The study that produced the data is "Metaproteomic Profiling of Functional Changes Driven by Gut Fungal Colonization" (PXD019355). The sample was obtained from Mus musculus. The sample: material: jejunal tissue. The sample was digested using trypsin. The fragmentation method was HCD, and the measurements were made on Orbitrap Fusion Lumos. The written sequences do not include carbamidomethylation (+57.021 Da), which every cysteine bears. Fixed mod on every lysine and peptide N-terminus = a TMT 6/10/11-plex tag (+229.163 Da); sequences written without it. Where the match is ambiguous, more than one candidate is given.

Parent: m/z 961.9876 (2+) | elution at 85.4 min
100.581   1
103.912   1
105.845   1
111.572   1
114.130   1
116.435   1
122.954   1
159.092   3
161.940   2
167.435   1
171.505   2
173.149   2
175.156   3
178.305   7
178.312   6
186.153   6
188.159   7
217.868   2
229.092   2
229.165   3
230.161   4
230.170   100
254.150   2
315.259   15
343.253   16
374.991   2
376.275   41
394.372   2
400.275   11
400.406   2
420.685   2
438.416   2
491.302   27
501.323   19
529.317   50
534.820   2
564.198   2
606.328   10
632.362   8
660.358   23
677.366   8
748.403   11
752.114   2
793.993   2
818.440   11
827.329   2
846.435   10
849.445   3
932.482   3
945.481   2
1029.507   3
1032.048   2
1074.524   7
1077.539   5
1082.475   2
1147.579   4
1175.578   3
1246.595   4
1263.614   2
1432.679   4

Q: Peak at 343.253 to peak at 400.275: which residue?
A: gap=57.022; residue=glycine (G); residue mass=57.021

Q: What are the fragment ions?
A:
159.092,immonium W
229.092,internal NN
230.170,tag ion
315.259,a1
343.253,b1
376.275,y1
400.275,b2
491.302,y2
501.323,a3
529.317,b3
606.328,y3
632.362,a4
660.358,b4
677.366,y4
748.403,y5
818.440,a5
846.435,b5
849.445,y6
945.481,y7-H2O
1074.524,b7
1077.539,y8
1147.579,a8
1175.578,b8
1263.614,y9
1432.679,b11

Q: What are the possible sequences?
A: {"LGEMWNNTAADDK": "99%"}

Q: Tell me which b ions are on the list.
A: b1, b2, b3, b4, b5, b7, b8 and b11.

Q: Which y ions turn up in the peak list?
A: y1, y2, y3, y4, y5, y6, y8 and y9.